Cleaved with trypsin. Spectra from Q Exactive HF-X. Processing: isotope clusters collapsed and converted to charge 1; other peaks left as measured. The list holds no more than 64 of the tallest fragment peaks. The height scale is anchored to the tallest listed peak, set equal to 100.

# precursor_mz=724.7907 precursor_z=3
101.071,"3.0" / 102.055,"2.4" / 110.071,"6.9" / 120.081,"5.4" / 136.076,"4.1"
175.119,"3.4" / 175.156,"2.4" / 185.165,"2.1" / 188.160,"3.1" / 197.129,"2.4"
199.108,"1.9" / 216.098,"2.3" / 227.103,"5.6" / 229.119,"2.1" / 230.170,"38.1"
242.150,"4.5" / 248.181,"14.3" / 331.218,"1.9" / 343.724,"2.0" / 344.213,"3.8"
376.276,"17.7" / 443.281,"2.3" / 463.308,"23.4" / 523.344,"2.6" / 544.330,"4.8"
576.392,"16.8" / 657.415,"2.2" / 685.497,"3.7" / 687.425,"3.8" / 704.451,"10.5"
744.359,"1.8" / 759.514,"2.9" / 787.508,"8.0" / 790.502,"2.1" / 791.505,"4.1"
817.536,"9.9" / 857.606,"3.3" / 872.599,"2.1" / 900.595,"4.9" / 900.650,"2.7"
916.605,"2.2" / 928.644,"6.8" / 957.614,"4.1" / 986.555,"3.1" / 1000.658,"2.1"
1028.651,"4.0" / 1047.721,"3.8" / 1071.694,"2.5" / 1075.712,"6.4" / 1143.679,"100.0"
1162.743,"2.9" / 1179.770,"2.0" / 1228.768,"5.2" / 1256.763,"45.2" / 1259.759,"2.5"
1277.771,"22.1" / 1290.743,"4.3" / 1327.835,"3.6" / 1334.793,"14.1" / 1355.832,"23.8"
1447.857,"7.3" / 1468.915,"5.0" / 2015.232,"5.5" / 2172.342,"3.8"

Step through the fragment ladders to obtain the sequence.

With a charge of 3+, the precursor at m/z 724.7907 amounts to 2171.350 Da as a neutral molecule.

With water plus a proton (19.018) as the starting point, the y ladder from the C-terminus reads:
y1 376.276: +357.258 = K(+229.16)
y2 463.308: +87.032 = S
y3 576.392: +113.084 = L/I
y4 704.451: +128.059 = Q
y5 817.536: +113.085 = L/I
y6 916.605: +99.069 = V
Final y -> MH+: 1255.75 = an unresolved gap

b series read N-terminus first; origin at a proton (1.007):
b 787.508: +786.501 = an unresolved gap
b 900.595: +113.087 = L/I
b 957.614: +57.019 = G
b 1028.651: +71.037 = A
b 1143.679: +115.028 = D
b 1256.763: +113.084 = L/I
b 1355.832: +99.069 = V
b 1468.915: +113.083 = L/I

Combined: <786.501>LGADLVLQLSK(+229.16). These steps give only the mass of each gap. Each L may be isoleucine.

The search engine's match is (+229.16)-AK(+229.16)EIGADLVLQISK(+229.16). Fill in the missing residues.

The gap of 786.501 is (+229.16)-AK(+229.16)E, calculated 786.501.
The whole peptide comes to 2171.350 Da, against 2171.350 measured.

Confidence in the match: firm, 99%
Annotation:
1143.68 → b7
1256.76 → b8
230.17 → intact tag
1355.83 → b9
463.31 → y2
376.28 → y1
576.39 → y3
704.45 → y4
817.54 → y5
787.51 → b3
1228.77 → a8
1468.92 → b10
900.60 → b4
242.15 → int. LQ
957.61 → b5
1028.65 → b6
687.43 → y4-NH3
344.21 → y4-NH3^2
1327.84 → a9
101.07 → Imm-Q
759.51 → a3
102.06 → Imm-E
916.61 → y6
657.42 → int. K(+229.16)EIG
229.12 → int. DL
872.60 → a4
1000.66 → a6
343.72 → y4-H2O^2